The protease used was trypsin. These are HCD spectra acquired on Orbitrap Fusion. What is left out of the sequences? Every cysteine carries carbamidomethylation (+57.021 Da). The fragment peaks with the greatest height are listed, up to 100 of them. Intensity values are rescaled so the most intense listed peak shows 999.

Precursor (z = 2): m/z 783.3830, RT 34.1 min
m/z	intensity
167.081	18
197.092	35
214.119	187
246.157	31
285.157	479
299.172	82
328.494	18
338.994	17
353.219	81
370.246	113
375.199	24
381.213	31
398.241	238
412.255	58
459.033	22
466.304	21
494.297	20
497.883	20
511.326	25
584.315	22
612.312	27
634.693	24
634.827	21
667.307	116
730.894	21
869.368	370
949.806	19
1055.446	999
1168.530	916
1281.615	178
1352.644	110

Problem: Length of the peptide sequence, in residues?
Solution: Residues: 13.

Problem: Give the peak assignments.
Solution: 197.092 b_2-NH3, 214.119 b_2, 246.157 y_2, 285.157 b_3, 299.172 internal NAI, 370.246 a_4, 375.199 y_3, 381.213 b_4-NH3, 398.241 b_4, 412.255 internal NAII, 494.297 b_5-NH3, 511.326 b_5, 667.307 y_5, 869.368 y_7, 1055.446 y_8, 1168.530 y_9, 1281.615 y_10, 1352.644 y_11

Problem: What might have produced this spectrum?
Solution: VNAIIWSDYEEAR
Posterior probability: 0.99

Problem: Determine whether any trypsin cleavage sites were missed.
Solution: There are none.

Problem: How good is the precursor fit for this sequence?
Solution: The theoretical value, m/z 783.3834, yields a relative error of -0.5 ppm.

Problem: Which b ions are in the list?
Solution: b2, b3, b4 and b5.